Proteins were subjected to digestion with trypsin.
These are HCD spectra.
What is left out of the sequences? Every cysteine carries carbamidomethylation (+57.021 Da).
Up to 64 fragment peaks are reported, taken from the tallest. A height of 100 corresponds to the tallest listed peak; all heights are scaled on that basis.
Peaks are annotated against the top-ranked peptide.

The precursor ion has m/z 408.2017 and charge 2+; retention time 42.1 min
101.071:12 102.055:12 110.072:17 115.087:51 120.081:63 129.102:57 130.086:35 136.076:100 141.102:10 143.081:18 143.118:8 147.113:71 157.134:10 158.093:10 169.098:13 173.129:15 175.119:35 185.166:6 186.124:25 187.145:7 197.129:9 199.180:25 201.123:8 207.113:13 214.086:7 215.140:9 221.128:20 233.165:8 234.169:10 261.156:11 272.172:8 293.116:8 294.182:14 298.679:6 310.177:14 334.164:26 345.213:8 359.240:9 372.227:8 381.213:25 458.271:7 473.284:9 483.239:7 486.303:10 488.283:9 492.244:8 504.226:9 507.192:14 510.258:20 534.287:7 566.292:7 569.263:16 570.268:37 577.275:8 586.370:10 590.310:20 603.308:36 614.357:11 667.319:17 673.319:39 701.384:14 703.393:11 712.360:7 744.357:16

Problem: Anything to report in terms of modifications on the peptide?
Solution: No.

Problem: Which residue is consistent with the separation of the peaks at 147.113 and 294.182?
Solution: Spacing 147.069 -> phenylalanine (F), residue mass 147.068.

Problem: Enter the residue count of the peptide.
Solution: A total of 7 residues.

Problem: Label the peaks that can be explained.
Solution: {"147.113": "y1 +K", "294.182": "y2 +F", "381.213": "y3 +S", "510.258": "y4 +E", "673.319": "y5 +Y", "744.357": "y6 +A", "143.081": "b2 +AA", "129.102": "y1-H2O", "130.086": "y1-NH3", "492.244": "y4-H2O", "115.087": "a2", "102.055": "immonium E", "120.081": "immonium F", "136.076": "immonium Y"}

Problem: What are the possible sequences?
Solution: AAYESFK
Assignment confidence: 0.99

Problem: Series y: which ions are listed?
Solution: y1, y2, y3, y4, y5 and y6.

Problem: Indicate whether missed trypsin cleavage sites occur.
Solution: No, none.

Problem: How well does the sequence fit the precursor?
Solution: Theoretical m/z 408.2003; mass error +3.3 ppm.

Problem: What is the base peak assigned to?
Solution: The ion at m/z 136.076 is immonium Y, corresponding to the immonium ion of tyrosine.